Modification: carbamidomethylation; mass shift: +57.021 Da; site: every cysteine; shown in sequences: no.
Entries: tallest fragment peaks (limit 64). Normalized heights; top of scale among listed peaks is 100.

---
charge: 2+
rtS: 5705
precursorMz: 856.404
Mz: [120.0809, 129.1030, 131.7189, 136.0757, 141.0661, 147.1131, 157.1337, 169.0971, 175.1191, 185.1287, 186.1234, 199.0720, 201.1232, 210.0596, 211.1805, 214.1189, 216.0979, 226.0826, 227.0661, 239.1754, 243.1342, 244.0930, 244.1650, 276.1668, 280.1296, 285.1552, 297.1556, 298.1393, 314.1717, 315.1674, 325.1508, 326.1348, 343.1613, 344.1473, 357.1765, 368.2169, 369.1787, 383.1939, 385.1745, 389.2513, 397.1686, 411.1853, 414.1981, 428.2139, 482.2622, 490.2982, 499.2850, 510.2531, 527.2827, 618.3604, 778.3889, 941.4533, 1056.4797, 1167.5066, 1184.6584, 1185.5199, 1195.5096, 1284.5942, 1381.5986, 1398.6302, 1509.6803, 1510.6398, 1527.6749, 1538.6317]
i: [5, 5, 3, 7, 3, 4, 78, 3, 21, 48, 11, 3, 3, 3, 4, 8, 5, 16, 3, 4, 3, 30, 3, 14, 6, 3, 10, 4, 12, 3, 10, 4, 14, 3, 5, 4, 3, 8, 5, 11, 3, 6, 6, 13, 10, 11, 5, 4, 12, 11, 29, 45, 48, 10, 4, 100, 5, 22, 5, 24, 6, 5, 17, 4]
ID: AIENVEDYCQTLTR
Confidence: 99%
Chemical formula: C71H114N20O27S | Bonds covered: 12 of 13 | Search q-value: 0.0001 | Species: Caenorhabditis elegans | Measured neutral mass: 1710.793 Da | Residues whose order the peaks leave open: A1-I2
Identified fragments:
m/z 136.0757: imm Y
m/z 157.1337: a2
m/z 175.1191: y1
m/z 185.1287: b2
m/z 186.1234: NV-CO internal
m/z 214.1189: NV internal
m/z 216.0979: EN-CO internal
m/z 226.0826: EN-H2O internal
m/z 243.1342: IE internal
m/z 244.0930: EN internal
m/z 276.1668: y2
m/z 314.1717: b3
m/z 325.1508: ENV-H2O internal
m/z 326.1348: VED-H2O internal
m/z 343.1613: ENV internal
m/z 344.1473: VED internal
m/z 357.1765: IEN internal
m/z 389.2513: y3
m/z 411.1853: b4-NH3
m/z 428.2139: b4
m/z 490.2982: y4
m/z 499.2850: a5
m/z 510.2531: b5-NH3
m/z 527.2827: b5
m/z 618.3604: y5
m/z 778.3889: y6
m/z 941.4533: y7
m/z 1056.4797: y8
m/z 1167.5066: y9-H2O
m/z 1185.5199: y9
m/z 1284.5942: y10
m/z 1381.5986: y11-NH3
m/z 1398.6302: y11
m/z 1510.6398: y12-NH3
m/z 1527.6749: y12

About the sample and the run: The study's record names Caenorhabditis elegans and Homo sapiens. Enzymatic digestion was performed using trypsin. The instrument in this experiment was Q Exactive HF; ions were fragmented by HCD.